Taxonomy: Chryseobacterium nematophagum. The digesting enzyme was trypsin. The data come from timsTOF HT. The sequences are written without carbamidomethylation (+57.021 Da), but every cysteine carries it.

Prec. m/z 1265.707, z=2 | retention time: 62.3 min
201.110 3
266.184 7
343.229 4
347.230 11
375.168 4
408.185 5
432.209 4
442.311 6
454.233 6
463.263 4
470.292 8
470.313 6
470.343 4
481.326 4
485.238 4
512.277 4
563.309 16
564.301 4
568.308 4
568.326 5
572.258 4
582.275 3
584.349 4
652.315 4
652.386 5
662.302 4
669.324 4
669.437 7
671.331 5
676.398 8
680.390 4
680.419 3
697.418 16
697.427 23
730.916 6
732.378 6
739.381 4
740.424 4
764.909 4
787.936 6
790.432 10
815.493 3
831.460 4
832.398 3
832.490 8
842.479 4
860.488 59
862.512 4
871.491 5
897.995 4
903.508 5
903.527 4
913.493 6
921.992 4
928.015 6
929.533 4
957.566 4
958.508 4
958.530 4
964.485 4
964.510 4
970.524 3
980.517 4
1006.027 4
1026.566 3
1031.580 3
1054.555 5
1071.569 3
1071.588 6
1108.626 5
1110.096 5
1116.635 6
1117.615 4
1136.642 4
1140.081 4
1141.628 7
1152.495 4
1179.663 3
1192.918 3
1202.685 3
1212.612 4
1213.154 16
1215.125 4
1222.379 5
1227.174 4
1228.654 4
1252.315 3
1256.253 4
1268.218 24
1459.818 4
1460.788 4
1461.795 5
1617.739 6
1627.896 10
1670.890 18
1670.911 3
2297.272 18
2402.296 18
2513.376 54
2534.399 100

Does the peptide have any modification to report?
Modifications to report: none.

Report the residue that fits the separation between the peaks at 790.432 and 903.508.
The difference is 113.076, which corresponds to leucine or isoleucine (L/I), residue mass 113.084.

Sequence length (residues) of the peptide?
It contains 22 residues.

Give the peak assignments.
347.230	y3 +ISK
563.309	y5 +TD
676.398	y6 +I
790.432	y7 +N
903.508	y8 +I
1116.635	y10 +NV
1459.818	y13 +PFV
1670.911	y15 +PN
2402.296	y21
470.292	b4
584.349	b5 +N
697.427	b6 +L
860.488	b7 +Y
1071.588	b9 +PN
764.909	b13++
1627.896	b14 +V
928.015	b16++ +IN
2297.272	b20
680.390	b6-NH3
842.479	b7-H2O
1054.555	b9-NH3
1026.566	b18-NH3++
669.437	a6
375.168	internal YPN

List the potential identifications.
KEVINLYPNPFVNVINITDISK [0.98]